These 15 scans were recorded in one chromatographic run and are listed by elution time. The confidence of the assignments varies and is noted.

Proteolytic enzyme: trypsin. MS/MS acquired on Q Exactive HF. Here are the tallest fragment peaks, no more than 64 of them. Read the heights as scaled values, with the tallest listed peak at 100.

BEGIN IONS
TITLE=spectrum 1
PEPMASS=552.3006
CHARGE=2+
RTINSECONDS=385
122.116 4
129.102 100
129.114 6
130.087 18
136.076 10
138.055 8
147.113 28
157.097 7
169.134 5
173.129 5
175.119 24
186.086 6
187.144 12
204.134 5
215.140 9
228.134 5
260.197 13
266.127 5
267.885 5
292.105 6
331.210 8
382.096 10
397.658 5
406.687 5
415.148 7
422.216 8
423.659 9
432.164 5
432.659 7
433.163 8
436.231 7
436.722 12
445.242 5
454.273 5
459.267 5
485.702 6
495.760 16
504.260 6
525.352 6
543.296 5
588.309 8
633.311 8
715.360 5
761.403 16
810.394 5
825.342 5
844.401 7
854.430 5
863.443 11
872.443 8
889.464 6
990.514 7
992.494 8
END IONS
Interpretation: LTQKEDELK (confidence 0.99)
Modified residues: none
Monoisotopic mass: 1102.5870 Da
Error: -0.3 ppm
Observed mass: 1102.587 Da
Identified fragments:
mz,ion
129.102,y1-H2O
130.087,y1-NH3
147.113,y1
187.144,a2
215.140,b2
260.197,y2
436.231,y7-H2O 2+
436.722,y7-NH3 2+
445.242,y7 2+
454.273,b4-NH3
495.760,y8 2+
504.260,y4
543.296,prec-H2O 2+
633.311,y5
715.360,b6
761.403,y6
844.401,b7
872.443,y7-NH3
889.464,y7
990.514,y8

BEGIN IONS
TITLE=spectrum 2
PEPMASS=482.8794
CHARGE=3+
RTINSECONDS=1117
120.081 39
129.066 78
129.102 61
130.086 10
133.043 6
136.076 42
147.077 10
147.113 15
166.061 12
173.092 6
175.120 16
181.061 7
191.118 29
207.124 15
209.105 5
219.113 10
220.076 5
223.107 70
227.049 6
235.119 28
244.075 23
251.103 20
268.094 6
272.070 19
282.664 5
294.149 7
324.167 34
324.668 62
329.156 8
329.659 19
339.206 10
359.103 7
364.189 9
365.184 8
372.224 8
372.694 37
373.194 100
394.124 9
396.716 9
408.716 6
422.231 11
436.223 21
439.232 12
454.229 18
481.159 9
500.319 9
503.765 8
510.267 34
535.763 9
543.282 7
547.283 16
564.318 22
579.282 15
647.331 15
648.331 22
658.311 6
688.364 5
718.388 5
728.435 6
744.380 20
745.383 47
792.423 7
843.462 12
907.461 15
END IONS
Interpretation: EC[Carbamidomethyl]SYDDIKAAM[Oxidation]K (confidence 0.99)
Modified residues: carbamidomethylation on C2 and oxidation on M11
Monoisotopic mass: 1445.6167 Da
Error: -0.2 ppm
Observed mass: 1445.616 Da
Identified fragments:
mz,ion
129.102,y1-H2O
130.086,y1-NH3
133.043,immonium C(cam)
136.076,immonium Y
147.113,y1
272.070,b2-H2O
282.664,y5 2+
294.149,y2
339.206,y6 2+
359.103,b3-H2O
365.184,y3
372.224,y4-CH4SO
394.124,internal YDD
396.716,y7 2+
422.231,y8-CH4SO 2+
436.223,y4
454.229,y8 2+
481.159,internal SYDD
500.319,y5-CH4SO
503.765,y9-CH4SO 2+
535.763,y9 2+
547.283,y5-NH3
564.318,y5
579.282,y10 2+
728.435,y7-CH4SO
792.423,y7
843.462,y8-CH4SO
907.461,y8

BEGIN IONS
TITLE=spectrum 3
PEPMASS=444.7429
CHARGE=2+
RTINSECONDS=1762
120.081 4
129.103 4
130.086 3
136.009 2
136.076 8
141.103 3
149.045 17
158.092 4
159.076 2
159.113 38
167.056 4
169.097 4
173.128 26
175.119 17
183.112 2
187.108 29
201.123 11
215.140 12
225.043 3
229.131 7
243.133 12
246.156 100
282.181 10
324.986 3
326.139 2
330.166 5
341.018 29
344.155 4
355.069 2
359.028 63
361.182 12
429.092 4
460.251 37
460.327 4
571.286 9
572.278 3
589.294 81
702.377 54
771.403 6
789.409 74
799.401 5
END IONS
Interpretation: VSIEVDAR (confidence 0.99)
Modified residues: none
Monoisotopic mass: 887.4712 Da
Error: +0.0 ppm
Observed mass: 887.471 Da
Identified fragments:
mz,ion
158.092,y1-NH3
159.113,a2
169.097,b2-H2O
173.128,internal SI-CO
175.119,y1
183.112,internal SI-H2O
187.108,b2
201.123,internal SI
215.140,internal IE-CO
229.131,y2-NH3
243.133,internal IE
246.156,y2
282.181,b3-H2O
330.166,internal SIE
344.155,y3-NH3
361.182,y3
460.251,y4
571.286,y5-H2O
589.294,y5
702.377,y6
771.403,y7-H2O
789.409,y7

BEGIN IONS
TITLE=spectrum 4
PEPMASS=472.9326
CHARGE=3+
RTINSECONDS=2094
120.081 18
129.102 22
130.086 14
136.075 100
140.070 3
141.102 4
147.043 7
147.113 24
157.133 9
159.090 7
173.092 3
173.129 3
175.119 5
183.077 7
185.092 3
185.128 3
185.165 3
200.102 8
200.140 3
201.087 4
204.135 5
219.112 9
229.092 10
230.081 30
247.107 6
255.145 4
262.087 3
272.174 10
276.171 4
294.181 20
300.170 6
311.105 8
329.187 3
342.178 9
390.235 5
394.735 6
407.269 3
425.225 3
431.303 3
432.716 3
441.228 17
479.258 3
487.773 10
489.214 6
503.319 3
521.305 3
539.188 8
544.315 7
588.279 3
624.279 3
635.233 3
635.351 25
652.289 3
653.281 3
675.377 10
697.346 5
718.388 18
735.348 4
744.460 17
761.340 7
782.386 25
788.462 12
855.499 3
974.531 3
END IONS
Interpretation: ETVLWIEDKKR (confidence 0.90)
Modified residues: none
Monoisotopic mass: 1415.7773 Da
Error: -0.9 ppm
Observed mass: 1415.776 Da
Identified fragments:
mz,ion
159.090,immonium W
175.119,y1
329.187,y5-H2O 2+
394.735,y6 2+
431.303,y3
479.258,y7-NH3 2+
487.773,y7 2+
544.315,y8 2+
675.377,y5
788.462,y6
974.531,y7
Apparently also in the isolation window: YM[Oxidation]NNIFK, charge 2, m/z 473.23; its peaks: y1 147.113, y2 294.181, b2 311.105, y4 521.305, b4 539.188, y5 635.351, y6 782.386

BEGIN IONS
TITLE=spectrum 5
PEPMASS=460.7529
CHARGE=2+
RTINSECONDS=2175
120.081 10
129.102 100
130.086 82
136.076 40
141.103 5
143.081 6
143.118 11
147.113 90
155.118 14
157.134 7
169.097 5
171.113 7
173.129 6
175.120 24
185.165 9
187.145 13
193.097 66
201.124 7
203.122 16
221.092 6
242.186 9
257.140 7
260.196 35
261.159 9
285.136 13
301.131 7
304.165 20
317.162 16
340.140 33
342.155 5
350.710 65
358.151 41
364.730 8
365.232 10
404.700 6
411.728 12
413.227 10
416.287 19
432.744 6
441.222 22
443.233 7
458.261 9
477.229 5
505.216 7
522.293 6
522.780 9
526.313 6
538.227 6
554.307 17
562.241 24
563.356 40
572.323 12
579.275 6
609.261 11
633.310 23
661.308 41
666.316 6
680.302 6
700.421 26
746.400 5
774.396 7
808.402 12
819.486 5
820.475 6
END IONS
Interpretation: GYHFGVLK (confidence 0.99)
Modified residues: none
Monoisotopic mass: 919.4916 Da
Error: -0.4 ppm
Observed mass: 919.491 Da
Identified fragments:
mz,ion
120.081,immonium F
129.102,y1-H2O
130.086,y1-NH3
136.076,immonium Y
147.113,y1
193.097,a2
221.092,b2
242.186,y2-H2O
257.140,internal HF-CO
260.196,y2
285.136,internal HF
301.131,internal YH
304.165,internal FGV
340.140,b3-H2O
342.155,internal HFG
350.710,y6 2+
358.151,b3
416.287,y4
441.222,internal HFGV
505.216,b4
562.241,b5
563.356,y5
633.310,a6
661.308,b6
700.421,y6
746.400,a7
774.396,b7

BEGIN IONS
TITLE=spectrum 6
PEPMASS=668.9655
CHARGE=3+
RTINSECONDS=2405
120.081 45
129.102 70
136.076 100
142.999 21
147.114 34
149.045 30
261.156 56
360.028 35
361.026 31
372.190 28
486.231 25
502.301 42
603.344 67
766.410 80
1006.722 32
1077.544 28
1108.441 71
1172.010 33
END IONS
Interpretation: M[Oxidation]SMREVDDQMYTIQNK (confidence 0.45); MSM[Oxidation]REVDDQMYTIQNK (confidence 0.40)
Observed mass: 2003.875 Da
Identified fragments for the leading candidate:
mz,ion
129.102,y1-H2O
136.076,immonium Y
147.114,y1
261.156,y2
372.190,y3-NH3
502.301,y4
603.344,y5
766.410,y6
1108.441,b9

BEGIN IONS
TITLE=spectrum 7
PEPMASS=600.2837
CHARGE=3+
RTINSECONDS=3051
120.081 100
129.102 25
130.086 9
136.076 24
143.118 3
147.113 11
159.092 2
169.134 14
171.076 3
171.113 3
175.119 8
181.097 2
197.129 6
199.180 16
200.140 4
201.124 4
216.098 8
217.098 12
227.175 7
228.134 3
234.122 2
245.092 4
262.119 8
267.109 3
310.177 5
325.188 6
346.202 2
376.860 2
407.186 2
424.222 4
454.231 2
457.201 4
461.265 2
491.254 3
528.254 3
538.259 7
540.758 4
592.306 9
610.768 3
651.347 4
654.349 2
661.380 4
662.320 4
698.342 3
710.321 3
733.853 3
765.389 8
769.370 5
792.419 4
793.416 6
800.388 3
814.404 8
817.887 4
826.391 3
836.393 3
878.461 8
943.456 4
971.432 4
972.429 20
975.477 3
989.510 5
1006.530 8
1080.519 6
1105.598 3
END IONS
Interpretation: FNTNLEHEYINNYK (confidence 0.99)
Modified residues: none
Monoisotopic mass: 1797.8322 Da
Error: -1.6 ppm
Observed mass: 1797.829 Da
Identified fragments:
mz,ion
120.081,immonium F
129.102,y1-H2O
130.086,y1-NH3
136.076,immonium Y
147.113,y1
200.140,internal NL-CO
216.098,internal NT
228.134,internal NL
234.122,a2
245.092,b2-NH3
262.119,b2
267.109,internal EH
310.177,y2
407.186,y3-NH3
424.222,y3
538.259,y4
540.758,y8 2+
651.347,y5
710.321,y11-NH3 2+
769.370,y12 2+
814.404,y6
817.887,y13-NH3 2+
826.391,y13 2+
943.456,y7
1080.519,y8

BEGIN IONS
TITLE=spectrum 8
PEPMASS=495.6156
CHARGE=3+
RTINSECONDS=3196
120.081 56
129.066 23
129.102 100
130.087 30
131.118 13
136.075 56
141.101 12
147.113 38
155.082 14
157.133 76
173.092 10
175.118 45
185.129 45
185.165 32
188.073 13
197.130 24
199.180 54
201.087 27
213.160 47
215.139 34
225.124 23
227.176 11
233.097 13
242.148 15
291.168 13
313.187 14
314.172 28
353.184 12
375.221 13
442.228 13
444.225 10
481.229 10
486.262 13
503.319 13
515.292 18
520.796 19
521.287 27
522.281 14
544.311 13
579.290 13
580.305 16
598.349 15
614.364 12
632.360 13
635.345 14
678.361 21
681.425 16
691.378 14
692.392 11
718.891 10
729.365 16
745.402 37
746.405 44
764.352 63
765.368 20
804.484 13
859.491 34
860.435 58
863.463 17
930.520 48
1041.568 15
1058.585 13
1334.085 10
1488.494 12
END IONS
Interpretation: LAELQALNEKLDK (confidence 0.99)
Modified residues: none
Monoisotopic mass: 1483.8246 Da
Error: +0.2 ppm
Observed mass: 1483.825 Da
Identified fragments:
mz,ion
129.102,y1-H2O
130.087,y1-NH3
147.113,y1
157.133,a2
185.129,b2
313.187,internal LQA
314.172,b3
375.221,y3
442.228,internal AELQ
503.319,y4
520.796,y9-H2O 2+
521.287,y9-NH3 2+
632.360,y5
746.405,y6
859.491,y7
930.520,y8
1041.568,y9-NH3
1058.585,y9

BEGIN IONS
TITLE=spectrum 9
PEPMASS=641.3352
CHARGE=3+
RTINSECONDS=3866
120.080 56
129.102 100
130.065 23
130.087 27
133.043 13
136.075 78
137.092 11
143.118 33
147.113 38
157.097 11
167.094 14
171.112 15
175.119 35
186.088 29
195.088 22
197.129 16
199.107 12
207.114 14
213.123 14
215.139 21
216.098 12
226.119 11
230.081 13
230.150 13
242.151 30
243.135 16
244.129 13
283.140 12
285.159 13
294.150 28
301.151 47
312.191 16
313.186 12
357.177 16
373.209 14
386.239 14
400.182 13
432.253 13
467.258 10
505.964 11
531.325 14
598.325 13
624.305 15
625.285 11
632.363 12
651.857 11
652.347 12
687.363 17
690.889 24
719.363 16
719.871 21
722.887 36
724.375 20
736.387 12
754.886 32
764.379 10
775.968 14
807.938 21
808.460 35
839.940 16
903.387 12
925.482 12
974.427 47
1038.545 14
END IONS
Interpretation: SGVGIAAM[Oxidation]SVMRPELIM[Oxidation]K (confidence 0.45); SGVGIAAMSVM[Oxidation]RPELIM[Oxidation]K (confidence 0.40); SGVGIAAM[Oxidation]SVM[Oxidation]RPELIMK (confidence 0.05)
Observed mass: 1920.984 Da
Identified fragments for the leading candidate:
mz,ion
129.102,y1-H2O
130.087,y1-NH3
147.113,y1
226.119,b3-H2O
230.150,y2-CH4SO
244.129,b3
283.140,b4-H2O
294.150,y2
301.151,b4
467.258,b6-H2O
719.363,y12 2+
722.887,y13-CH4SO 2+
754.886,y13 2+
807.938,y15-CH4SO 2+
839.940,y15 2+

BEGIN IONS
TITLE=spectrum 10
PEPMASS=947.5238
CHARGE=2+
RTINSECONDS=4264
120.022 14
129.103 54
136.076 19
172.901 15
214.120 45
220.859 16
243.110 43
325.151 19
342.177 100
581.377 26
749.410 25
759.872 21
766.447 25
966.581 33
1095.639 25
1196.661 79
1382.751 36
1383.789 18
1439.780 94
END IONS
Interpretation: VNQIGSVTESINAHLLAK (confidence 0.90)
Modified residues: none
Monoisotopic mass: 1893.0320 Da
Error: +0.6 ppm
Observed mass: 1893.033 Da
Identified fragments:
mz,ion
129.103,y1-H2O
214.120,b2
243.110,internal NQ
325.151,b3-NH3
342.177,b3
581.377,y5
766.447,y7
966.581,y9
1196.661,y11
1382.751,y13
1439.780,y14

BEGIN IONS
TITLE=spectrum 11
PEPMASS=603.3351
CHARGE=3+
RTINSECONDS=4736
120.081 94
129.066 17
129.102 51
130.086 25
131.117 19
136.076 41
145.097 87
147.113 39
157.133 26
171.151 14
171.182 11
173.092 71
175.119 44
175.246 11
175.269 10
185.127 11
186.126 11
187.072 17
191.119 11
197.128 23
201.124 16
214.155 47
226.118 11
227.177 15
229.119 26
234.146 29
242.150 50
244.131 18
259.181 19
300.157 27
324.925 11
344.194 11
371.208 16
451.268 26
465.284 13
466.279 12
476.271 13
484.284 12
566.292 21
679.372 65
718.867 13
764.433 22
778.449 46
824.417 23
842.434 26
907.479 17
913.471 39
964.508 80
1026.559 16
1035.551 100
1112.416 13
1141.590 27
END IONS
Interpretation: QLLQALDLAQTHLESK (confidence 0.99)
Modified residues: none
Monoisotopic mass: 1806.9840 Da
Error: -0.3 ppm
Observed mass: 1806.983 Da
Identified fragments:
mz,ion
129.102,y1-H2O
130.086,y1-NH3
147.113,y1
173.092,y3-H2O 2+
214.155,a2
234.146,y2
242.150,b2
300.157,internal ALD
465.284,b4-H2O
476.271,y4
718.867,y13-NH3 2+
764.433,b7-H2O
824.417,y7-H2O
842.434,y7
913.471,y8
1026.559,y9
1141.590,y10

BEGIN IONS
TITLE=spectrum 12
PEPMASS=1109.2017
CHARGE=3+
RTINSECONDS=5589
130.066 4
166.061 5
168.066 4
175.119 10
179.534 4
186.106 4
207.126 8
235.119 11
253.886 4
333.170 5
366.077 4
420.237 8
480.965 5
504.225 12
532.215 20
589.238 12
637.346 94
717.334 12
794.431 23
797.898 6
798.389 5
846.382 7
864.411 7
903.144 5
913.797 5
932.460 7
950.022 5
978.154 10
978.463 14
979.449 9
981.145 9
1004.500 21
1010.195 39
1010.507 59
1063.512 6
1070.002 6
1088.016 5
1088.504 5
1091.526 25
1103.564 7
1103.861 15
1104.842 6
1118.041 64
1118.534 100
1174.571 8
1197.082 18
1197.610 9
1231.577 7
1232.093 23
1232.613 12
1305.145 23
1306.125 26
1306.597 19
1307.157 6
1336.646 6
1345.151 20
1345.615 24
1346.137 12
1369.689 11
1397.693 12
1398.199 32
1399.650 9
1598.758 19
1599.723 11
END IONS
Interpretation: [Gln->pyro-Glu]-QADPHGKFNLPPSVMEHFETATRDPAFFR (confidence 0.90)
Modified residues: cyclisation to pyroglutamate on the N-terminus
Monoisotopic mass: 3324.5775 Da
Error: +1.7 ppm
Observed mass: 3324.583 Da
Identified fragments:
mz,ion
175.119,y1
420.237,internal PHGK
504.225,a5
532.215,b5
589.238,b6
637.346,y5
717.334,b7
797.898,y13 2+
846.382,b8-H2O
864.411,b8
1091.526,b10
1118.041,y19 2+
1118.534,y19 2+ isotope
1174.571,y20 2+
1305.145,y22 2+
1345.151,b24 2+
1397.693,y24 2+
1398.199,y24 2+ isotope
1598.758,y28-H2O 2+

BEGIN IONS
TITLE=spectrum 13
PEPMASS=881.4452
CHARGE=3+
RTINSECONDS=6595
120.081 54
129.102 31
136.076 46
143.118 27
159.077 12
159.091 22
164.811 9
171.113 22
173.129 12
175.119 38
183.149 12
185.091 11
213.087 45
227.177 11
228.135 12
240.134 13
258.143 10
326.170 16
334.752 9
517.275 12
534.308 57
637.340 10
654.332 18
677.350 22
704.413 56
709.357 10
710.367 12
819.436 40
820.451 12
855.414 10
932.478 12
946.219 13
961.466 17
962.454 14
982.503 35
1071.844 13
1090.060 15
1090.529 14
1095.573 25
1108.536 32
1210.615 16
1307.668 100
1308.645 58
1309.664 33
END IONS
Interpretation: SSWTEKLEFVQPDLYDGIPVYR (confidence 0.90)
Modified residues: none
Monoisotopic mass: 2641.3064 Da
Error: +2.8 ppm
Observed mass: 2641.314 Da
Identified fragments:
mz,ion
120.081,immonium F
136.076,immonium Y
143.118,internal GI-CO
159.091,immonium W
171.113,internal GI
175.119,y1
185.091,internal PD-CO
213.087,internal PD
228.135,internal VQ
240.134,internal EK-H2O
258.143,internal EK
326.170,internal PDL
517.275,y4-NH3
534.308,y4
654.332,y11 2+
704.413,y6
709.357,y12-H2O 2+
819.436,y7
961.466,b8
982.503,y8
1090.529,b9-H2O
1108.536,b9
1210.615,y10
1307.668,y11

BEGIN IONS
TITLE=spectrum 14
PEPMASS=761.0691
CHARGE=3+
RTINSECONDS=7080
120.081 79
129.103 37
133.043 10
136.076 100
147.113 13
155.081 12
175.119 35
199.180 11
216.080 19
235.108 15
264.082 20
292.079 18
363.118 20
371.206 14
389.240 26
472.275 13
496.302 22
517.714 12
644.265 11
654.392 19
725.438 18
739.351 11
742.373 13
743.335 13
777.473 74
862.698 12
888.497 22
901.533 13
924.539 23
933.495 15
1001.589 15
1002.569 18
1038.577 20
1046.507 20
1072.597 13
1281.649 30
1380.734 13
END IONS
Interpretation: C[Carbamidomethyl]MALAQLLVDQNFPAIAIHR (confidence 0.90)
Modified residues: carbamidomethylation on C1
Monoisotopic mass: 2280.1871 Da
Error: -0.7 ppm
Observed mass: 2280.185 Da
Identified fragments:
mz,ion
120.081,immonium F
133.043,a1
175.119,y1
264.082,a2
292.079,b2
363.118,b3
389.240,y7 2+
496.302,y4
777.473,y7
924.539,y8
1038.577,y9
1281.649,y11
1380.734,y12

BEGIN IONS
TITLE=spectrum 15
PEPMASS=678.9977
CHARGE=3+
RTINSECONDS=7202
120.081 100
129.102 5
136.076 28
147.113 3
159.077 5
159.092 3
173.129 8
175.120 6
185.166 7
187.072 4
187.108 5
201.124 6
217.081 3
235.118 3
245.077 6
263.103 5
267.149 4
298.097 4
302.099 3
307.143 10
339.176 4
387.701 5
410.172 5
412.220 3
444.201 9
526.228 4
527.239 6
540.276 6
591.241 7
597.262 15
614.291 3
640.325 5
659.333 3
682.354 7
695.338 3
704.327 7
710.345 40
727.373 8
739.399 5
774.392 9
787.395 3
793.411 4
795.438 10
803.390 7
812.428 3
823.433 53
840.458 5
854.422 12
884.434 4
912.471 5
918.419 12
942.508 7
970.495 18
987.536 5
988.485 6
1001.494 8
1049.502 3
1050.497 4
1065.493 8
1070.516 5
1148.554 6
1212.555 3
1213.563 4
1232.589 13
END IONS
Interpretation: [Gln->pyro-Glu]-QREEALILFDVFM[Oxidation]HC[Carbamidomethyl]K (confidence 0.90); [Gln->pyro-Glu]-QREEALIFLDVFM[Oxidation]HC[Carbamidomethyl]K (confidence 0.05)
Modified residues: cyclisation to pyroglutamate on the N-terminus, oxidation on M13 and carbamidomethylation on C15
Monoisotopic mass: 2033.9703 Da
Error: +0.5 ppm
Observed mass: 2033.971 Da
Identified fragments for the leading candidate:
mz,ion
120.081,immonium F
129.102,y1-H2O
147.113,y1
263.103,internal FD
298.097,internal HC[Carbamidomethyl]
307.143,y2
412.220,b7 2+
444.201,y3
526.228,b4
527.239,y4-CH4SO
591.241,y4
597.262,b5
682.354,a6
710.345,b6
787.395,b13-H2O 2+
795.438,a7
823.433,b7
884.434,y14 2+
1148.554,y9-CH4SO
1212.555,y9
1213.563,y9 isotope